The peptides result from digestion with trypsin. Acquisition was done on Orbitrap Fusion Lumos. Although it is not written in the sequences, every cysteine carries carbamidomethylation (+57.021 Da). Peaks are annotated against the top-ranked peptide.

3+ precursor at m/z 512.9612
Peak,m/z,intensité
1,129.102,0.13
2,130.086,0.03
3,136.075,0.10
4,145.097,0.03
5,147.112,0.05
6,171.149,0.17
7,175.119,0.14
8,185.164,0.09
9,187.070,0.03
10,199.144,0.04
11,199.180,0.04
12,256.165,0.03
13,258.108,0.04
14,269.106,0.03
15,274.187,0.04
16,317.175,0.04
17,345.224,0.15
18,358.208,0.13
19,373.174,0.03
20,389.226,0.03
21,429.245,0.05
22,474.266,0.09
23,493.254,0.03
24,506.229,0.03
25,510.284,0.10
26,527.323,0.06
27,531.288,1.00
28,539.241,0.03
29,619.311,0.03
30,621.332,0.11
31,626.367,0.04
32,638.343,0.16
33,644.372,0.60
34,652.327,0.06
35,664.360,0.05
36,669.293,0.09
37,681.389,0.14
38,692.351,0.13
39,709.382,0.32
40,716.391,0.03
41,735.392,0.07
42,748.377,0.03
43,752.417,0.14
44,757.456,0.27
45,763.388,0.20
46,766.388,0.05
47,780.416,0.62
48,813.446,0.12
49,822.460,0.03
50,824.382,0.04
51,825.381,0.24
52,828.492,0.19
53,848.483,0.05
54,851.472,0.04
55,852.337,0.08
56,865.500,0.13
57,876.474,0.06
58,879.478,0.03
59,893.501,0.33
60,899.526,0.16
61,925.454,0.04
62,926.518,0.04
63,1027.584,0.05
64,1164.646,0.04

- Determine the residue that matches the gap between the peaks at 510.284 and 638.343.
  Subtraction gives 128.059, which matches the residue mass of glutamine (Q) (128.059).

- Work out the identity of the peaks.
  175.119 -> y1; 187.070 -> int(GE); 256.165 -> int(AAL); 258.108 -> int(GEA); 269.106 -> int(MH); 274.187 -> y2; 345.224 -> y3; 474.266 -> y4; 493.254 -> b4-NH3; 510.284 -> b4; 531.288 -> y5; 626.367 -> y6-H2O; 638.343 -> b5; 644.372 -> y6; 681.389 -> a6; 692.351 -> b6-NH3; 709.382 -> b6; 752.417 -> a7; 757.456 -> y7; 763.388 -> b7-NH3; 780.416 -> b7; 828.492 -> y8; 865.500 -> a8; 876.474 -> b8-NH3; 893.501 -> b8; 899.526 -> y9; 1027.584 -> y10; 1164.646 -> y11

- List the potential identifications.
  KLMHQAALLGEAVR, probability 0.99

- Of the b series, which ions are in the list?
  b4, b5, b6, b7 and b8.

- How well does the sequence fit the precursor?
  Theoretical m/z 512.9608; mass error +0.7 ppm.